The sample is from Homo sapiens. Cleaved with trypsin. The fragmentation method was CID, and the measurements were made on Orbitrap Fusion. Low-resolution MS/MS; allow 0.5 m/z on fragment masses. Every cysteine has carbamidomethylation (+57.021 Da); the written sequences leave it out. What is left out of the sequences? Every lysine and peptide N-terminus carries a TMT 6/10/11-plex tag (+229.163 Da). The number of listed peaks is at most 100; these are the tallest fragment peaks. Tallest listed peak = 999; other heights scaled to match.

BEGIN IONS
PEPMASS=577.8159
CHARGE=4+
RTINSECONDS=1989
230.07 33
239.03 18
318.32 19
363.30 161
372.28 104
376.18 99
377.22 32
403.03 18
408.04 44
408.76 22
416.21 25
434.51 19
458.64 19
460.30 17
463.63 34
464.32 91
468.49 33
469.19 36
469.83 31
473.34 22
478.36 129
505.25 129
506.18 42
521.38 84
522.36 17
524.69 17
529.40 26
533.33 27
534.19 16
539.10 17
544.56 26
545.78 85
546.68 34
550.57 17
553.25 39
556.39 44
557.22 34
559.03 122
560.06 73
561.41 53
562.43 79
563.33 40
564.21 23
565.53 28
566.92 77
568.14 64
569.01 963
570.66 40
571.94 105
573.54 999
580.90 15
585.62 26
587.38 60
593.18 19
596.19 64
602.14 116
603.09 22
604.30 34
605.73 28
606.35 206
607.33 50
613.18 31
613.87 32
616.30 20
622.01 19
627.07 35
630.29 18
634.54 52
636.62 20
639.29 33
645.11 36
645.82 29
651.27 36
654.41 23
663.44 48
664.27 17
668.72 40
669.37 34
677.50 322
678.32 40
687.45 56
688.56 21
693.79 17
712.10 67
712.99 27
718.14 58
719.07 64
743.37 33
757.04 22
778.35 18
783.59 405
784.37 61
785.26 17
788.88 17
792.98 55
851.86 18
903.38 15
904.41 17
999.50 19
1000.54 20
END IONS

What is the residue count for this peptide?
A total of 17 residues.

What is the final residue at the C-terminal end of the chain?
Lysine, i.e. K.

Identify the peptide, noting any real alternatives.
GIRPAPGYPSQPDHTEK [very strong, 99%]

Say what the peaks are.
a2 or y4(2+) at 372.28; y1 at 376.18; y1 M+1 at 377.22; y6(2+) at 478.36; y2 at 505.25; y2 M+1 at 506.18; b8(2+) at 521.38; b3 at 556.39; parent-H2O(4+) at 573.54; b15(3+) at 602.14; y3 at 606.35; y3 M+1 at 607.33; b11(2+) at 677.50; y4 at 743.37; b13(2+) at 783.59

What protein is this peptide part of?
Methionine synthase (MTR, Q99707), residues 1170 to 1186.

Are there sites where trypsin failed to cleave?
No missed sites.

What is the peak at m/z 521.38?
The peak at m/z 521.38 is the ion b8(2+), which here means the first 8 residues (GIRPAPGY), charge 2+.

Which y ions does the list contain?
y1, y2, y3, y4 and y6.